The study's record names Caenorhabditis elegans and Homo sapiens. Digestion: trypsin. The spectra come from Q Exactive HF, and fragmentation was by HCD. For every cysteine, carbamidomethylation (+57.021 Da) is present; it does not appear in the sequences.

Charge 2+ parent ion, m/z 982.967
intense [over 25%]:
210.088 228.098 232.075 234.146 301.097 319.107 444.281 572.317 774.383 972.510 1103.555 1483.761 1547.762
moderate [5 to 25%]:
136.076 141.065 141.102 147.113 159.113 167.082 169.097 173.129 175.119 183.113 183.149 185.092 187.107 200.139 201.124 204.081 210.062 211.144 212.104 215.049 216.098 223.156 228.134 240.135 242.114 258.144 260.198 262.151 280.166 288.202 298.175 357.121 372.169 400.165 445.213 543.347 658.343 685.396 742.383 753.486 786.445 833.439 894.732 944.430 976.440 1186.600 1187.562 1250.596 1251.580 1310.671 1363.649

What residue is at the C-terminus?
Arginine [R].

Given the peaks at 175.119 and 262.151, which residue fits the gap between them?
That is a gap of 87.032, so it matches serine (S) (residue mass 87.032).

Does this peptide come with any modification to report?
Yes, the peptide carries oxidation on M8.

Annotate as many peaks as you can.
175.12 (y(1)), 262.15 (y(2)), 572.32 (y(5)), 685.40 (y(6)), 786.45 (y(7)), 972.51 (y(9)), 1103.56 (y(10)), 1250.60 (y(11)), 1547.76 (y(14)), 774.38 (y(14) 2+), 232.08 (b(2)), 319.11 (b(3)), 1483.76 (y(14)-CH4SO), 742.38 (y(14)-CH4SO 2+), 301.10 (b(3)-H2O), 400.17 (b(4)-H2O), 204.08 (a(2)), 159.11 (int. SV-CO), 167.08 (int. PS-H2O), 169.10 (int. SV-H2O), 173.13 (int. SL-CO), 183.11 (int. SL-H2O), 183.15 (int. LP-CO), 185.09 (int. PS), 187.11 (int. SV), 201.12 (int. SL), 211.14 (int. LP), 212.10 (int. PN), 280.17 (int. PSL-H2O), 298.18 (int. PSL), 445.21 (int. PSLM[Oxidation])

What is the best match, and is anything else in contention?
ACSVPSLM[Oxidation]MGETLPNVSR
Assignment confidence: almost certain

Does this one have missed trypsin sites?
Missed sites: 0.

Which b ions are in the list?
b2 and b3.

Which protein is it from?
Probable methylmalonate-semialdehyde/malonate-semialdehyde dehydrogenase [acylating], mitochondrial (alh-8, P52713, Caenorhabditis elegans), residues 138 to 155.

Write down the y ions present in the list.
y1, y2, y5, y6, y7, y9, y10, y11 and y14.